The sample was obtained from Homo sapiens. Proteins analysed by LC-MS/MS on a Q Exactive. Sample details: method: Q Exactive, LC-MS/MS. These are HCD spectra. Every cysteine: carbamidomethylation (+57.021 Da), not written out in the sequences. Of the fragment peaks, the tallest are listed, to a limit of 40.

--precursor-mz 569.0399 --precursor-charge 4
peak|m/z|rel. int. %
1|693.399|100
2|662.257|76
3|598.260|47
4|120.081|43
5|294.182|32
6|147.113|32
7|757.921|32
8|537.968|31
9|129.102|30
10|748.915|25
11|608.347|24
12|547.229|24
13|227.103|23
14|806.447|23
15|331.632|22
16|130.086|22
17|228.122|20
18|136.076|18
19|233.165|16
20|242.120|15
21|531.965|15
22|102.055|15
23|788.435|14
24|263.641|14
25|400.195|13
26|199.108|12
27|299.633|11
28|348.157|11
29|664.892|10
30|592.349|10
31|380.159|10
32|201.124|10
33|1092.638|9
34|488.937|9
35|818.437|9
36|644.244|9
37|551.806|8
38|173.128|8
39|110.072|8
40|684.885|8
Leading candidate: ARDGM(+15.99)DPEGLLRQPEAGGIFK
Estimated confidence: very high
Next best: none found
Mass error: +1.5 ppm
Explained intensity: 79%
Bonds covered: 12 of 20
Protein: Regucalcin (RGN, Q15493)
Protein positions: 263-283
Organism: Homo sapiens
Precursor neutral mass: 2272.130 Da
Peak annotations: Imm-E at 102.055, Imm-F at 120.081, y1-H2O at 129.102, y1-NH3 at 130.086, y1 at 147.113, PE-CO internal at 199.108, PE internal at 227.103, y2 at 294.182, b6^2+ at 331.632, b7^2+ at 380.159, b4 at 400.195, y15^3+ at 537.968, b5 at 547.229, y10^2+ at 551.806, y6 at 592.349, b6-CH4SO at 598.260, y11^2+ at 608.347, b6-H2O at 644.244, b6 at 662.257, y12^2+ at 664.892, y13-NH3^2+ at 684.885, y13^2+ at 693.399, y14-H2O^2+ at 748.915, y14^2+ at 757.921, y15^2+ at 806.447, y8 at 818.437